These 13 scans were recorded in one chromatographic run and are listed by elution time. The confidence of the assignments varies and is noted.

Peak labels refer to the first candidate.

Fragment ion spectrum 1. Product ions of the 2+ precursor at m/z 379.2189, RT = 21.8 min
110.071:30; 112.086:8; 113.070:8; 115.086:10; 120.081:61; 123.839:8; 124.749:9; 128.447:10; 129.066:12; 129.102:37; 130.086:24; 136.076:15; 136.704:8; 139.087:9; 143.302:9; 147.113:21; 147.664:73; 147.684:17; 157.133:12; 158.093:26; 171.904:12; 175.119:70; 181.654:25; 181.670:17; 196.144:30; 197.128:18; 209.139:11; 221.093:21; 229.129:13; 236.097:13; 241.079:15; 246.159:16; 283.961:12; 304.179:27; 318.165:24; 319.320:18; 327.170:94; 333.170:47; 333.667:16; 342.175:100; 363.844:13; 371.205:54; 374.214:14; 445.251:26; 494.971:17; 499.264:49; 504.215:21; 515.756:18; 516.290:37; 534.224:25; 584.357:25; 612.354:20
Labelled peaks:
  175.119 y1
  246.159 y2
  374.214 y4
  445.251 y5
  516.290 y6
  158.093 y1-NH3
  229.129 y2-NH3
  499.264 y6-NH3
  112.086 imm(R-NH3)
Candidates, best first:
1. QIAAGAAR (0.90)
Modified residues: none

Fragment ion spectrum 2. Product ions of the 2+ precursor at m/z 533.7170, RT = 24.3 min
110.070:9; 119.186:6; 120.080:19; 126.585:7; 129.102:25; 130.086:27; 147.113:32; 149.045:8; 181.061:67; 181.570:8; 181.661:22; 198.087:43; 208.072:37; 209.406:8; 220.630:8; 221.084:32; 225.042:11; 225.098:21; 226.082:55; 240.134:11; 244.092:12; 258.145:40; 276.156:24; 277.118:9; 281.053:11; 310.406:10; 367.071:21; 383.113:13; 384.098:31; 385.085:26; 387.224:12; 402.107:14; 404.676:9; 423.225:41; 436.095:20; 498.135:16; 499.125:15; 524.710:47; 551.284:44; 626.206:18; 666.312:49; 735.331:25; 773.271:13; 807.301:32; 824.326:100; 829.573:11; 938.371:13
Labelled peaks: no ion series assigned
Candidates, best first: unidentified

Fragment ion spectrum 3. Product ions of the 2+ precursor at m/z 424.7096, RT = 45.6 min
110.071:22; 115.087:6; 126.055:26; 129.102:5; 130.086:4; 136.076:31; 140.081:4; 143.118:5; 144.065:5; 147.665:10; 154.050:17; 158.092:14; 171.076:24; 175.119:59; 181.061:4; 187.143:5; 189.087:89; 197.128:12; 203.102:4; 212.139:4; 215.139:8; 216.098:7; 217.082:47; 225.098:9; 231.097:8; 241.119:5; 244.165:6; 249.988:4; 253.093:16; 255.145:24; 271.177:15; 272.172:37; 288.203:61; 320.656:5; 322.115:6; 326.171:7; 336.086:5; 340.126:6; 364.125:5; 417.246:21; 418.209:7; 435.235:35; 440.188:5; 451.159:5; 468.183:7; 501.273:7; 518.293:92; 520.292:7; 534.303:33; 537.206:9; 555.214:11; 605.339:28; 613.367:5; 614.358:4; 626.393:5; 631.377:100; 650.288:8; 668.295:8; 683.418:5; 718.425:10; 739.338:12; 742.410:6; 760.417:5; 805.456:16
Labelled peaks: no ion series assigned
Candidates, best first: unknown
Several fragments fit a peptide of similar m/z: SQDHSLAVYPR, 3+, precursor 424.88. Ions: y1 175.119, b2 216.098, y2 272.172, y3 435.235, b4 468.183, y4 534.303, b5 555.214, y5 605.339, b6 668.295, y6 718.425, b7 739.338, y7 805.456

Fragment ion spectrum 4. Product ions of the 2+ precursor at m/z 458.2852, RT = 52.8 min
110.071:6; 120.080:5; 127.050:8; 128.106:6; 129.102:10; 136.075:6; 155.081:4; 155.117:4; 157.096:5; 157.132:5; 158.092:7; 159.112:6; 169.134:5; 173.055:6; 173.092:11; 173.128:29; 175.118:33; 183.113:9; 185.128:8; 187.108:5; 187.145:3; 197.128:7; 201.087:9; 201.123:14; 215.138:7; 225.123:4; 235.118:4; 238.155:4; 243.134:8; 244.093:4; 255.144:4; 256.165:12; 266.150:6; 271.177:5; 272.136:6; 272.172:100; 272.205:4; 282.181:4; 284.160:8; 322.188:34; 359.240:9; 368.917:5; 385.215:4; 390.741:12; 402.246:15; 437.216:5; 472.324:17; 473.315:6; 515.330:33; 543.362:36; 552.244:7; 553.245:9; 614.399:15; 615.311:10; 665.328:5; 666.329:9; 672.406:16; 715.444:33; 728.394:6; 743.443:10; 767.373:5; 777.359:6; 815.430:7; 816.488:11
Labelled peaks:
  175.118 y1
  402.246 y3
  515.330 y4
  614.399 y5
  715.444 y6
  816.488 y7
  201.123 b2
  158.092 y1-NH3
  272.136 y2-NH3
  385.215 y3-NH3
  183.113 b2-H2O
  284.160 b3-H2O
  173.128 a2
Candidates, best first:
1. VTTVILNR (0.90)
Modified residues: none

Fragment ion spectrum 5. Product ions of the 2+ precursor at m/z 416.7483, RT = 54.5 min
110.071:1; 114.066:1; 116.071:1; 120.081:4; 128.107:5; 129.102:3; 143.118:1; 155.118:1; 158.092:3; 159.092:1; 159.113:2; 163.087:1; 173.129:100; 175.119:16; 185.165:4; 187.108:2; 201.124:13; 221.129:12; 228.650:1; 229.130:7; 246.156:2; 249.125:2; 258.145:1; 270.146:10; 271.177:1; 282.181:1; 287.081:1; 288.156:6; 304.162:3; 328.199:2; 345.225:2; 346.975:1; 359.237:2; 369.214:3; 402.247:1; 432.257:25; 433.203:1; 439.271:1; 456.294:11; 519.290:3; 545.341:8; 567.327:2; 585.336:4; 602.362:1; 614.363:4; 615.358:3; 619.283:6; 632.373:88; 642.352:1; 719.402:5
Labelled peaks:
  175.119 y1
  246.156 y2
  345.225 y3
  432.257 y4
  545.341 y5
  632.373 y6
  201.124 b2
  288.156 b3
  158.092 y1-NH3
  229.130 y2-NH3
  328.199 y3-NH3
  614.363 y6-H2O
  270.146 b3-H2O
  173.129 a2
  159.113 SV-CO internal
  187.108 SV internal
  258.145 SVA internal
Candidates, best first:
1. SISISVAR (0.90)
Modified residues: none

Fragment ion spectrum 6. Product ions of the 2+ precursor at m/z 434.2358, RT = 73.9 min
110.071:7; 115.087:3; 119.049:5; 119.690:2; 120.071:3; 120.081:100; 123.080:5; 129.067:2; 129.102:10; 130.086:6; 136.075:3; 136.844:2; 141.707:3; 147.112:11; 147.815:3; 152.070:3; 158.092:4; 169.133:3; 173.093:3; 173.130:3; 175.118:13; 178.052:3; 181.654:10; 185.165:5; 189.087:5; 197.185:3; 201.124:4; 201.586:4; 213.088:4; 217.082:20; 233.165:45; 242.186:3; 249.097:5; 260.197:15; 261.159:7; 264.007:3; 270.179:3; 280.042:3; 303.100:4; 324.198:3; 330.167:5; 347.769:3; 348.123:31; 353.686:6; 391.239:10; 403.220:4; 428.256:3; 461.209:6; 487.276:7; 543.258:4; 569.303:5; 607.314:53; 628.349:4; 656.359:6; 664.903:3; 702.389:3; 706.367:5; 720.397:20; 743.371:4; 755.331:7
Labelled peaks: no ion series assigned
Candidates, best first: none found

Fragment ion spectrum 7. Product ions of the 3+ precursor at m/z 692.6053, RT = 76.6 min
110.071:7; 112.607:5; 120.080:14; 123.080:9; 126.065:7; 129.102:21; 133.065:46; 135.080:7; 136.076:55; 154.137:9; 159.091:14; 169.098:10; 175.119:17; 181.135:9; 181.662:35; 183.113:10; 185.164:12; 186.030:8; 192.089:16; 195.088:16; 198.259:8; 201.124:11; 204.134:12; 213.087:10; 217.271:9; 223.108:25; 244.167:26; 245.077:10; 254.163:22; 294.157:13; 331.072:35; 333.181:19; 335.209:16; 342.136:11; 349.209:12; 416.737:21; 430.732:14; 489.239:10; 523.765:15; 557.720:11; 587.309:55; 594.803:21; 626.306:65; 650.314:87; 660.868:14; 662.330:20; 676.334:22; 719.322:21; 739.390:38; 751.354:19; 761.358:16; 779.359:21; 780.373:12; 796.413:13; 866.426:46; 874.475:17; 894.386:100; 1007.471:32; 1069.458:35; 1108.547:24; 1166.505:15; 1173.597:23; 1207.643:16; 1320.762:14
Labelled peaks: no ion series assigned
Candidates, best first: unknown

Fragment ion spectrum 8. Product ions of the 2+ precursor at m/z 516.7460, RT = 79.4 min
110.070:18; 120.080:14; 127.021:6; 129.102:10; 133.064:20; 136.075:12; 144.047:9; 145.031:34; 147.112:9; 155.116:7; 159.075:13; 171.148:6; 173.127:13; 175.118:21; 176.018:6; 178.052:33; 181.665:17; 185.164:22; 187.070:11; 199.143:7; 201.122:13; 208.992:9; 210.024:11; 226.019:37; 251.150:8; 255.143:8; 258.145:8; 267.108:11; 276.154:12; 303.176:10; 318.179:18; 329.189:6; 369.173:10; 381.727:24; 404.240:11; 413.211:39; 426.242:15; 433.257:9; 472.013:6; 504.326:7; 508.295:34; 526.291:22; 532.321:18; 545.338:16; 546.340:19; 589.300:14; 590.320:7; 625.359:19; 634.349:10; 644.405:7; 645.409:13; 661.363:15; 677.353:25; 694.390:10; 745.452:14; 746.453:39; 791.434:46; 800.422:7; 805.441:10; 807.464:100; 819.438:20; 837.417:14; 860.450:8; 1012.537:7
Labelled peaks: no ion series assigned
Candidates, best first: not identified

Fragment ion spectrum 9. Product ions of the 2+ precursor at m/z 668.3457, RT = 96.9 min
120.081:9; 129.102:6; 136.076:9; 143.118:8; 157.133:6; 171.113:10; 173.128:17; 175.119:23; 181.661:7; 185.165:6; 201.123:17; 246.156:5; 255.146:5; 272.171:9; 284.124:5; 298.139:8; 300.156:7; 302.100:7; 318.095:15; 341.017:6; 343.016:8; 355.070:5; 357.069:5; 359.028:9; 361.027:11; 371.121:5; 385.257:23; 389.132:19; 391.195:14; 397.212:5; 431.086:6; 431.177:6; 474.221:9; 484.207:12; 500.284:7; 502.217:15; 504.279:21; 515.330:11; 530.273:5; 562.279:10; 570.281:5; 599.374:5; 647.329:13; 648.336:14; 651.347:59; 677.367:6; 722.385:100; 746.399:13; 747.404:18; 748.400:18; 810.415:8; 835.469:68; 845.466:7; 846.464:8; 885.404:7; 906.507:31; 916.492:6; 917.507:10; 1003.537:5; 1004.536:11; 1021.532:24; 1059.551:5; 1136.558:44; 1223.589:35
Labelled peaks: no ion series assigned
Candidates, best first: no reliable match
Several fragments fit a peptide of similar m/z: LSDDALAFLSER, 2+, precursor 668.84. Ions: y1 175.119, b2 201.123, y3 391.195, b4 431.177, b5 502.217, y4 504.279, y5 651.347, y6 722.385, y7 835.469, y8 906.507, y9 1021.532, y10 1136.558, y11 1223.589

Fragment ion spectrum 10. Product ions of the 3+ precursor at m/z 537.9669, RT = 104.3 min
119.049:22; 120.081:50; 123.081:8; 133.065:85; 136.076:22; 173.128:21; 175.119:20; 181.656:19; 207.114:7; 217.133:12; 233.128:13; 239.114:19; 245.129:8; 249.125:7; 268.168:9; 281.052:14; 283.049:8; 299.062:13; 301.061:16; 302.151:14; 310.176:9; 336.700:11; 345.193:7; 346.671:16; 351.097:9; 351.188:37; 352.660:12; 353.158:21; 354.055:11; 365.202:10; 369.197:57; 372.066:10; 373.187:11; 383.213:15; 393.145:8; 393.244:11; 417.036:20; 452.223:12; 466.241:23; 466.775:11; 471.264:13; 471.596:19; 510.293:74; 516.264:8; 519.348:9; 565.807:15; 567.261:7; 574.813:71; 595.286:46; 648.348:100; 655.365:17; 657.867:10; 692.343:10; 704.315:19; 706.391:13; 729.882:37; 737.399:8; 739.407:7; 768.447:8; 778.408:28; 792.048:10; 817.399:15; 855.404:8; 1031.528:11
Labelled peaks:
  175.119 y1
  452.223 y4
  567.261 y5
  704.315 y6
  352.660 y6++
  817.399 y7
  1031.528 y9
  516.264 y9++
  657.867 y12++
  706.391 y13++
  471.264 y13+++
  173.128 a2
  136.076 imm(Y)
  471.596 y13+++ isotope
Candidates, best first:
1. SLPGLLTILHDGGYR (0.90)
Modified residues: none
Looks chimeric with: THNLEPYFESFINNLRR, 4+, precursor 538.27. Ions: b2 239.114, b3 353.158, b4 466.241, b5 595.286, b6 692.343, b7 855.404

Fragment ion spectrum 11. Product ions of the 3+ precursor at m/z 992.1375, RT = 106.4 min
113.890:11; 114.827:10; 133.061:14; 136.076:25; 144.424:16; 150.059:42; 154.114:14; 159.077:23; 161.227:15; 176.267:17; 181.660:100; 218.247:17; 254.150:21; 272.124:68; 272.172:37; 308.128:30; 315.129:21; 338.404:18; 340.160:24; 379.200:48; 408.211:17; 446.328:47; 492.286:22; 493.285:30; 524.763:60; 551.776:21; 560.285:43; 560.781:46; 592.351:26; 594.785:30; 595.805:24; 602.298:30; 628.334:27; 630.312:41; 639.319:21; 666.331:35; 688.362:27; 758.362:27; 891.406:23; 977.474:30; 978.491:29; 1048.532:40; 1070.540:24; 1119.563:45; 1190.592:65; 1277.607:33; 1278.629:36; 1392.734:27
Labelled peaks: no ion series assigned
Candidates, best first: unidentified

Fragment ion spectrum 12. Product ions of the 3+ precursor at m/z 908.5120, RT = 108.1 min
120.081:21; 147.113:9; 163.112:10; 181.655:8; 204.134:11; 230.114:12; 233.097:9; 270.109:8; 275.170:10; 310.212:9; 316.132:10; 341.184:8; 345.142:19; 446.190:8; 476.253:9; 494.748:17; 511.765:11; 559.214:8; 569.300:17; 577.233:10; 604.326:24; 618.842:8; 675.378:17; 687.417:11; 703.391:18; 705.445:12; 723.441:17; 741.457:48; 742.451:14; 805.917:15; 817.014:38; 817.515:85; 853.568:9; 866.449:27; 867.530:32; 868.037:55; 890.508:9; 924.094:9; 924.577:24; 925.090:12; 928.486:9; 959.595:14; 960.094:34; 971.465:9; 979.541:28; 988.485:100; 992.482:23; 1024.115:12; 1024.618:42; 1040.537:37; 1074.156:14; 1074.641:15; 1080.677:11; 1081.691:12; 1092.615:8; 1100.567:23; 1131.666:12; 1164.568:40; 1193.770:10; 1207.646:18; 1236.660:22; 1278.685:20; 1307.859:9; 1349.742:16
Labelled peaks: no ion series assigned
Candidates, best first: no confident match

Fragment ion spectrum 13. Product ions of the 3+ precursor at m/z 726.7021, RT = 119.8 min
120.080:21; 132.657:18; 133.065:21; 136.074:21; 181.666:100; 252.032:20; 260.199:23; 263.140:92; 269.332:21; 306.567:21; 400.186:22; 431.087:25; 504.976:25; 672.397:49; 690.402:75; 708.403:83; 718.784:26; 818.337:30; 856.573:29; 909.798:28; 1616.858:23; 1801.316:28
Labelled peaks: no ion series assigned
Candidates, best first: none found

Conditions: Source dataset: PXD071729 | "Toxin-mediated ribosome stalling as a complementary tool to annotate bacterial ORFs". Sample source (organism): Mycobacterium tuberculosis H37Rv. Digestion protease: trypsin. Source instrument: Orbitrap Eclipse.